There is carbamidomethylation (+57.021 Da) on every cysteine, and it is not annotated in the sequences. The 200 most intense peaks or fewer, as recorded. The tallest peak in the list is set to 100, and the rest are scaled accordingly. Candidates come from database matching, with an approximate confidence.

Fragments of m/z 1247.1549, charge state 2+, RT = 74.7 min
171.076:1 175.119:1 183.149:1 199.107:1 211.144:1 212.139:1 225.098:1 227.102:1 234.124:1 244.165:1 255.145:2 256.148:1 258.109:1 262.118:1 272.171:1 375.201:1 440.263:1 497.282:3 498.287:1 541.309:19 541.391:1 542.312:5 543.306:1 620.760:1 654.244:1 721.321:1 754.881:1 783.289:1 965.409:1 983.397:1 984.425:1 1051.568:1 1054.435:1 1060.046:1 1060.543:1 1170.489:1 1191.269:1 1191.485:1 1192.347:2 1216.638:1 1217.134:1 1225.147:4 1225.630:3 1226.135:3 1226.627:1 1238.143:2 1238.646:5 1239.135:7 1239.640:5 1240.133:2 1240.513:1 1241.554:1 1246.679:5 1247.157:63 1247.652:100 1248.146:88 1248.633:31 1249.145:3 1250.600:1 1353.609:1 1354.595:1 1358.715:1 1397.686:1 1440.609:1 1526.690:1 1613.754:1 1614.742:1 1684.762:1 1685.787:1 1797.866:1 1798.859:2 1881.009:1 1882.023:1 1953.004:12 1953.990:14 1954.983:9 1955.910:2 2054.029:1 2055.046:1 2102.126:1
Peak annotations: -
Likeliest peptide: no peptide assigned
Observed mass: 2492.295 Da

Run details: The biological material was derived from Homo sapiens. Conditions of this sample: strain: HEK293T; material: cells; treatment: paclitaxel (mitotic arrest); time: mitosis; medium: DMEM with 10% fetal bovine serum; extract: anti-FLAG immunoprecipitation, in-gel digest. Peptides were produced with trypsin as the protease. The instrument in this experiment was Q Exactive HF; ions were fragmented by HCD.